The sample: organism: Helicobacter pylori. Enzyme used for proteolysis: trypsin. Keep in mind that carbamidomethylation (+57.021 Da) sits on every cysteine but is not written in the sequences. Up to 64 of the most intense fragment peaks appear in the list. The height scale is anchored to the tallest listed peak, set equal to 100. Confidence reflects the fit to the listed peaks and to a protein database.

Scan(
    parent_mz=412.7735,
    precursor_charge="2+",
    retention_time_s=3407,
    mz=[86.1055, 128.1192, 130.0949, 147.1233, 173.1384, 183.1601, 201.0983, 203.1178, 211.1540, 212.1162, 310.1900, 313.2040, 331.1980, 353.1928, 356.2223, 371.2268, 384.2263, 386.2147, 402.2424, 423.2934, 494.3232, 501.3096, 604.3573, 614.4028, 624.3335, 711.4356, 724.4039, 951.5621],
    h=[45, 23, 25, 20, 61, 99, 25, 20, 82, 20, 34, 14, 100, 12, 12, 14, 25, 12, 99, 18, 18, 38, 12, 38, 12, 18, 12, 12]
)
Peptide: LPLVAPSK
How sure: 98%
Mods: none
Elemental formula: C39H69N9O10
Theoretical neutral mass: 823.5167 Da
Precursor mass error: +19.0 ppm
Intensity explained: 34%
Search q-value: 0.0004
Measured neutral mass: 823.532 Da
Stretches of unproven order: P2-L3, P6-K8
Peak annotations:
331.1980 y3
356.2223 y7 2+
384.2263 y4-H2O
402.2424 y4
423.2934 b4
501.3096 y5
711.4356 y7